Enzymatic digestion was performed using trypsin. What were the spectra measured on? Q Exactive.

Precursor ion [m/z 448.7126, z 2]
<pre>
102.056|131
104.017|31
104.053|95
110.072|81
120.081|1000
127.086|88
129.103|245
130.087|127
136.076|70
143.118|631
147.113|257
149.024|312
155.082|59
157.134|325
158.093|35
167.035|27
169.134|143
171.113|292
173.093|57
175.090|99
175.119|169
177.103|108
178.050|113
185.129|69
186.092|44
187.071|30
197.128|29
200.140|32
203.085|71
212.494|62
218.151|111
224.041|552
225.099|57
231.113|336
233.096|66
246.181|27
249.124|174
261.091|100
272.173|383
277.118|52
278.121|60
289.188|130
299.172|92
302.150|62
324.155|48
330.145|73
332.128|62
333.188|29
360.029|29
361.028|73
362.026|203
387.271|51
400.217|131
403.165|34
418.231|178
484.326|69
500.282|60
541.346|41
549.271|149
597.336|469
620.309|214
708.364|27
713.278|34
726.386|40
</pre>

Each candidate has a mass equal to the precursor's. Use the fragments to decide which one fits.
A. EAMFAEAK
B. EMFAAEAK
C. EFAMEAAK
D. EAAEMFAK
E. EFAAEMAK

The answer is C. How many b and y ions match? 4 for A, 4 for B, 7 for C, 2 for D and 5 for E.

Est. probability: 0.99
Peak identities:
147.113 → y1 +K
218.151 → y2 +A
289.188 → y3 +A
418.231 → y4 +E
549.271 → y5 +M
620.309 → y6 +A
277.118 → b2 +EF
129.103 → y1-H2O
130.087 → y1-NH3
200.140 → y2-H2O
400.217 → y4-H2O
330.145 → b3-H2O
102.056 → a1
249.124 → a2
332.128 → AME internal
403.165 → AMEA internal
104.053 → Imm-M
120.081 → Imm-F